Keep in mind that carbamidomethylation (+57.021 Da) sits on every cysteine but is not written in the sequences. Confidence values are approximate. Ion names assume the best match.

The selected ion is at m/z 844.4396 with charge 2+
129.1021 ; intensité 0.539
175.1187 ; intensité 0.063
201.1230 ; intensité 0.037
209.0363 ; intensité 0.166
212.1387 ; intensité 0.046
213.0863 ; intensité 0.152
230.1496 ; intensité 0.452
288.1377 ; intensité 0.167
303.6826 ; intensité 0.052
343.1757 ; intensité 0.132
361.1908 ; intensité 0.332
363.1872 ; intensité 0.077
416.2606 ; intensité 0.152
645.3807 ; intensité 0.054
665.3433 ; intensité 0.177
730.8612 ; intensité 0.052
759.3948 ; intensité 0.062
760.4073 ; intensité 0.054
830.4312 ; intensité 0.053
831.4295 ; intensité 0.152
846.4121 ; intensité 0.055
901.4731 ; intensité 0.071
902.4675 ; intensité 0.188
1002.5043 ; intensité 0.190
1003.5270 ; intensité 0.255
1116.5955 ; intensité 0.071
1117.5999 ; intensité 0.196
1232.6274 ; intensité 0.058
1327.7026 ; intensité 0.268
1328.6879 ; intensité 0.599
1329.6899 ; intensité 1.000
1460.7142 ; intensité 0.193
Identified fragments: 175.12 = y(1) | 416.26 = y(4) | 759.39 = y(7) | 830.43 = y(8) | 901.47 = y(9) | 1002.50 = y(10) | 1327.70 = y(13) | 230.15 = b(2) | 361.19 = b(3) | 212.14 = b(2)-H2O | 343.18 = b(3)-H2O
Best match: TKMPDLTAADLDAAVR
Estimated confidence: secure
Mods: none; Elemental formula: C71H122N20O25S; Bonds covered: 8 of 15; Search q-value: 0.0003; Order not shown by the fragments: T1-K2, P4-L6, D10-D12, A13-V15

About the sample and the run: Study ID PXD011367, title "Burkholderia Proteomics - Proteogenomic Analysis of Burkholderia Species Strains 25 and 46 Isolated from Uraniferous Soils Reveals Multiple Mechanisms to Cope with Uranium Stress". Organism: Burkholderia sp. H5.7(2011). The sample: strain: SRS-46; genome: SAMN08567954; material: cells; treatment: untreated (no uranium); dose: 0 µM uranium; time: 1 day; medium: 4 M medium with 0.04% yeast extract. Digestion: trypsin. Run on Q Exactive.